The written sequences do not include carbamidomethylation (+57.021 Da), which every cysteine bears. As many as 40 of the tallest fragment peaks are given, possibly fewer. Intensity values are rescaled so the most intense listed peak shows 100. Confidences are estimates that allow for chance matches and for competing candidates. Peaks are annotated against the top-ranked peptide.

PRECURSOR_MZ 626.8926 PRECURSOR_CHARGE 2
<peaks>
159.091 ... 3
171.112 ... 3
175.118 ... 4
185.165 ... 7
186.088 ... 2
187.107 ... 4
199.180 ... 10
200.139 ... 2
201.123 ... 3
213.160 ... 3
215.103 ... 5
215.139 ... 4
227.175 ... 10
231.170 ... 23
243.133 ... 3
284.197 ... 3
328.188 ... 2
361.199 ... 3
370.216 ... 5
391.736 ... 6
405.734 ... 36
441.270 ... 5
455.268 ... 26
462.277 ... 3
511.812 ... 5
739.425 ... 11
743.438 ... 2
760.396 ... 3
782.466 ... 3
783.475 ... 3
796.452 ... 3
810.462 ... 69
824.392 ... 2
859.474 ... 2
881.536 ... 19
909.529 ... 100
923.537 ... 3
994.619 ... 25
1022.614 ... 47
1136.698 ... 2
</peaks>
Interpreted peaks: {"y2 +LV": 231.170, "b3 +GFR": 361.199, "b7": 739.425, "b7²⁺": 370.216, "b8 +A": 810.462, "b8²⁺": 405.734, "b9 +V": 909.529, "b9²⁺": 455.268, "b10 +I": 1022.614, "b10²⁺": 511.812, "y2-H2O": 213.160, "a8": 782.466, "a9": 881.536, "a10": 994.619, "internal AV": 171.112, "internal IL-CO": 199.180, "internal IL": 227.175, "internal LAV": 284.197}
Peptide call: GFRPPALAVILV (confidence 85%)
Modifications: none
Formula: C61H101N15O13
Bonds covered: 5 of 11
Protein match: Bifunctional protein FolD (folD, O67736)
Protein positions: 29-40
Precursor neutral mass: 1251.771 Da
Peptide ends: one end was not made by the enzyme

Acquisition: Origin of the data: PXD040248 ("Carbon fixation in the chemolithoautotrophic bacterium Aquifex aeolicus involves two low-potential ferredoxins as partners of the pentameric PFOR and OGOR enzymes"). The sample analysed here came from Aquifex aeolicus. Experimental condition: strain: VF5; material: cells; medium: SME mineral medium with thiosulfate under H2/CO2; time: late exponential phase; extract: total protein extract (5% SDS), S-Trap digestion. For digestion, trypsin was used. MS/MS on Q Exactive, fragmentation by HCD.